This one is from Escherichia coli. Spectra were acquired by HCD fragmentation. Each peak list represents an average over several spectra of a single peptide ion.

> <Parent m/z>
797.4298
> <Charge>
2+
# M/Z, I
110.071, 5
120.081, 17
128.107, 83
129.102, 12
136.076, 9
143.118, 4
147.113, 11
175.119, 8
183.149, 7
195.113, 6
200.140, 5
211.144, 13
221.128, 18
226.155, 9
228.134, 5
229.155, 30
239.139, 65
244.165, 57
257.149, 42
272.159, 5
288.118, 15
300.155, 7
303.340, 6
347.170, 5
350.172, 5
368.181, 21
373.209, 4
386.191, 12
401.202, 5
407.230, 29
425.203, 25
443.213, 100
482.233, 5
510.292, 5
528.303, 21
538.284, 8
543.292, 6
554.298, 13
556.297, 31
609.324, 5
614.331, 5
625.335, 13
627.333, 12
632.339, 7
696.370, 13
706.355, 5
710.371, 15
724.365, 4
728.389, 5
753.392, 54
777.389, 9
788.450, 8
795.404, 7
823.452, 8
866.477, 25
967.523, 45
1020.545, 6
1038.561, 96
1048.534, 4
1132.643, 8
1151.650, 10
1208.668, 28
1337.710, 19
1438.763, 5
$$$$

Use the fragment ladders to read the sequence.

Precursor record: m/z 797.4298 | charge 2+ | neutral mass 1592.845 Da.

The y-ion series, read from the C-terminus, with a start of 19.018 (water plus a proton):
y1 147.113: +128.095 = K
y2 244.165: +97.052 = P
y3 407.230: +163.065 = Y
y4 554.298: +147.068 = F
y5 625.335: +71.037 = A
y6 696.370: +71.035 = A
y7 753.392: +57.022 = G
y8 866.477: +113.085 = L/I
y9 967.523: +101.046 = T
y10 1038.561: +71.038 = A
y11 1151.650: +113.089 = L/I
y12 1208.668: +57.018 = G
y13 1337.710: +129.042 = E
y14 1438.763: +101.053 = T
What is left from the last y ion to MH+: 155.09 = L/I with the terminal +42.01

In the b series, reading runs from the N-terminus and begins at a proton (1.007):
b2 257.149: +256.142 = a gap that could be K + Q
b3 386.191: +129.042 = E
b4 443.213: +57.022 = G
b5 556.297: +113.084 = L/I
b6 627.333: +71.036 = A
b7 728.389: +101.056 = T

Assigned peptide [Acetyl]-LTEGIATLGAAFYPK, theoretical mass 1592.845 Da. The ladders do not distinguish L from I.

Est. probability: 99%
Fragment matches:
* 120.08 = immonium F
* 128.11 = a1
* 129.10 = y1-H2O
* 136.08 = immonium Y
* 147.11 = y1
* 226.16 = y2-H2O
* 229.16 = a2
* 239.14 = b2-H2O
* 244.17 = y2
* 257.15 = b2
* 272.16 = TLG internal
* 288.12 = TEG internal
* 300.16 = EGI internal
* 347.17 = GAAF internal
* 368.18 = b3-H2O
* 386.19 = b3
* 401.20 = TEGI internal
* 407.23 = y3
* 425.20 = b4-H2O
* 443.21 = b4
* 528.30 = a5
* 538.28 = b5-H2O
* 554.30 = y4
* 556.30 = b5
* 609.32 = b6-H2O
* 625.34 = y5
* 627.33 = b6
* 696.37 = y6
* 710.37 = b7-H2O
* 728.39 = b7
* 753.39 = y7
* 823.45 = b8-H2O
* 866.48 = y8
* 967.52 = y9
* 1020.55 = y10-H2O
* 1038.56 = y10
* 1151.65 = y11
* 1208.67 = y12
* 1337.71 = y13
* 1438.76 = y14